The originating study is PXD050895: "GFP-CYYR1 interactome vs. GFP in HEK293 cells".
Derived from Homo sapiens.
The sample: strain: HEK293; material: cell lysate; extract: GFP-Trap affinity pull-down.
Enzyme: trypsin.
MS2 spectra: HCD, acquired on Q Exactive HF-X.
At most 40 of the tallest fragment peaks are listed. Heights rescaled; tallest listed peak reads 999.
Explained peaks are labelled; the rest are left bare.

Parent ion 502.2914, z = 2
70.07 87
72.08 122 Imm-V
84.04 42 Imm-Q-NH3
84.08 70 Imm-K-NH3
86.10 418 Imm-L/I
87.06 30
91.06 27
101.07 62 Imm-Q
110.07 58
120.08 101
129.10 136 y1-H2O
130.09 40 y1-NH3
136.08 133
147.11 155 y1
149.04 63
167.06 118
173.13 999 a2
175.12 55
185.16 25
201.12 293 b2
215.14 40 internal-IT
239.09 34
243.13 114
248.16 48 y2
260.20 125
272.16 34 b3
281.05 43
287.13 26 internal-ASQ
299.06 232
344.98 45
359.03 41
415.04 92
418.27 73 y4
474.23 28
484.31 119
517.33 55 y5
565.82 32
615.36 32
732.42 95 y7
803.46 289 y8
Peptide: SIASQVGITK
Confidence in the match: near certain, 99%
Modified residues: none | Backbone bonds with an ion: 6 of 9 | Species: Homo sapiens | Observed mass: 1002.568 Da